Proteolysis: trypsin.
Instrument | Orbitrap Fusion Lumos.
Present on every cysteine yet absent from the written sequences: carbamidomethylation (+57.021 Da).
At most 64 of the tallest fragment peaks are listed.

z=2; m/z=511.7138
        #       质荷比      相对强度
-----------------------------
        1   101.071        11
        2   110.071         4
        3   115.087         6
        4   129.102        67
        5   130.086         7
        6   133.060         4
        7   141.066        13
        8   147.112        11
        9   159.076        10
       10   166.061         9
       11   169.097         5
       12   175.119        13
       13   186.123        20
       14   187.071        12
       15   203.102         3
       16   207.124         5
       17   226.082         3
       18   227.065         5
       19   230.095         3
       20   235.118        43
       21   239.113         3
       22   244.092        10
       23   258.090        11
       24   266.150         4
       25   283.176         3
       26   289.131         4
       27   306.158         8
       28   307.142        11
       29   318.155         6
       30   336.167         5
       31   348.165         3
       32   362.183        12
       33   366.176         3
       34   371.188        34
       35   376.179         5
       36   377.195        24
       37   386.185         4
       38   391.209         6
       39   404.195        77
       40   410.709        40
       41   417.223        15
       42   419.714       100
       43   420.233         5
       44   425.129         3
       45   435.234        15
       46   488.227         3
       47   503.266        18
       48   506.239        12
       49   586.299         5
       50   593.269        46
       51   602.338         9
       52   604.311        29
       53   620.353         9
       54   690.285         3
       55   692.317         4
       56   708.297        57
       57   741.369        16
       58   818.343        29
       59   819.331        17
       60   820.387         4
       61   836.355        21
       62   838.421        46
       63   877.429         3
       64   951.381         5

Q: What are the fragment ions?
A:
- immonium Q, 101.071
- a2, 159.076
- y1, 175.119
- b2, 187.071
- y2-NH3, 289.131
- y2, 306.158
- y3, 377.195
- y4-H2O, 488.227
- y4, 506.239
- y5, 593.269
- y6-H2O, 690.285
- y6, 708.297
- y7-H2O, 818.343
- y7-NH3, 819.331
- y7, 836.355
- y8, 951.381

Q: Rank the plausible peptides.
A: ADQDSEAMR, confident

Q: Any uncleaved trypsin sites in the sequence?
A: No missed cleavages.

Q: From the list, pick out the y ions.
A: y1, y2, y3, y4, y5, y6, y7 and y8.

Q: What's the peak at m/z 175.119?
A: At m/z 175.119 the ion is y1, which denotes the last residue (R), charge 1+.

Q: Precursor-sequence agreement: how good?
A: Since the calculated m/z is 511.7140, the error works out to -0.4 ppm.